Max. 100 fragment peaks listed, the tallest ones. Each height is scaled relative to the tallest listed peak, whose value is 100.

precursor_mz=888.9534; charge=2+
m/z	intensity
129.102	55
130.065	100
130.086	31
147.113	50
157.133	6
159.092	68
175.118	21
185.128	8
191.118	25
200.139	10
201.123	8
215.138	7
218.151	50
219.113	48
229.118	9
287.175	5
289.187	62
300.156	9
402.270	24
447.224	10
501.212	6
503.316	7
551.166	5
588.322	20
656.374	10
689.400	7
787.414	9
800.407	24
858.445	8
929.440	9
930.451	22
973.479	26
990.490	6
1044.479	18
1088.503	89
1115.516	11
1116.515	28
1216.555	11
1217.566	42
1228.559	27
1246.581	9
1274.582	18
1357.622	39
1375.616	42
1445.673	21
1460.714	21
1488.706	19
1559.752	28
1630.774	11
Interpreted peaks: {"y1": 147.113, "y2": 218.151, "y3": 289.187, "y4": 402.270, "y5": 503.316, "y6": 689.400, "y9": 990.490, "b6": 656.374, "b7": 787.414, "b8": 858.445, "b9": 973.479, "b10": 1088.503, "b11": 1274.582, "b12": 1375.616, "b13": 1488.706, "b14": 1559.752, "b15": 1630.774, "y1-H2O": 129.102, "y1-NH3": 130.086, "y2-H2O": 200.139, "y2-NH3": 201.123, "y11-NH3": 1217.566, "b12-H2O": 1357.622, "a11": 1246.581, "a13": 1460.714, "int. IA-CO": 157.133, "int. IA": 185.128, "int. TI": 215.138, "int. GEL": 300.156, "imm. W": 159.092}
Assignment: RGELSIMADDWTIAAK (prob. 99%)
Modifications: none
Formula: C77H125N21O25S
Calculated monoisotopic mass: 1775.8876 Da
Error: +2.6 ppm
Matched intensity: 65%

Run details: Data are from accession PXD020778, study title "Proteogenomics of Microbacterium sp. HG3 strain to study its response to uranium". In terms of species, the sample is from Microbacterium sp. Sample details: strain: HG3. The proteins were cleaved with trypsin. Spectrometer: Q Exactive HF.